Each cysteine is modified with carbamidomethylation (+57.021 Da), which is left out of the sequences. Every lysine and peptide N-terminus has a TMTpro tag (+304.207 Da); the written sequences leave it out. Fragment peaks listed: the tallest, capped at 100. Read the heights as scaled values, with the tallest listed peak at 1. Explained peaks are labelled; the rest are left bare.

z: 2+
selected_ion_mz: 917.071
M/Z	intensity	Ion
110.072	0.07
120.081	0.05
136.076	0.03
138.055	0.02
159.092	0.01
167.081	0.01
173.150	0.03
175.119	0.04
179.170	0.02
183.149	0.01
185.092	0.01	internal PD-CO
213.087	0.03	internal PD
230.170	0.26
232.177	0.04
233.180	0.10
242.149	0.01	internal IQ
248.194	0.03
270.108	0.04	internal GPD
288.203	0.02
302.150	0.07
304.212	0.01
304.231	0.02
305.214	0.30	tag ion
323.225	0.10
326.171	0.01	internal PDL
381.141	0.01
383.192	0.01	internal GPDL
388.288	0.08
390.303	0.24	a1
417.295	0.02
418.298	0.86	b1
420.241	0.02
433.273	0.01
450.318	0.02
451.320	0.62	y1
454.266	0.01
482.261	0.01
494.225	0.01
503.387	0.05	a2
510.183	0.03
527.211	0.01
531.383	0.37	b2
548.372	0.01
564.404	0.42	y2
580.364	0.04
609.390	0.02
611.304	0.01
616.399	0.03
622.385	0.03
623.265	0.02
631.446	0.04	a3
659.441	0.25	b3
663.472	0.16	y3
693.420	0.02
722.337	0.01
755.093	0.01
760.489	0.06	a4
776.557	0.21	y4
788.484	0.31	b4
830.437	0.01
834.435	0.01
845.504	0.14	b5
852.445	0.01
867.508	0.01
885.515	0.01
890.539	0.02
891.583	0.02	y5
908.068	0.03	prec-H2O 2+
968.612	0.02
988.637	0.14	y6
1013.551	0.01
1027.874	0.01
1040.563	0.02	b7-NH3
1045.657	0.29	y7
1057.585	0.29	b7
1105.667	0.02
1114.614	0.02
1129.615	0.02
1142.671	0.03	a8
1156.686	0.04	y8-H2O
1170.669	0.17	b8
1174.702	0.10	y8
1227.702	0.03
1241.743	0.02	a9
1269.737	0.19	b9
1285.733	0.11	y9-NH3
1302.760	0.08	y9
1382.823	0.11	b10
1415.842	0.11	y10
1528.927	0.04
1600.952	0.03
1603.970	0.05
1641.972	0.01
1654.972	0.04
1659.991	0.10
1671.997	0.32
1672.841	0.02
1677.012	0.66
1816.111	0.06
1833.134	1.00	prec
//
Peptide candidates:
1. LIQEGPDLVLK (prob. 0.99)
Mods: only the fixed ones | Calculated mass: 1832.1268 Da | Bond coverage: 10 of 10 | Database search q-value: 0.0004 | Protein's organism: Python bivittatus | Residues whose order the peaks leave open: none

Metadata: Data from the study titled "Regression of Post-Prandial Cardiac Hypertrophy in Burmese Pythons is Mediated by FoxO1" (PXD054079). The sample comes from Python bivittatus. The sample: material: heart ventricle tissue; mixed: pooled feeding timepoints (TMT multiplex). enzyme=trypsin. The peptides were measured on Q Exactive HF-X. Note that fragments of known charge are reported as if singly charged.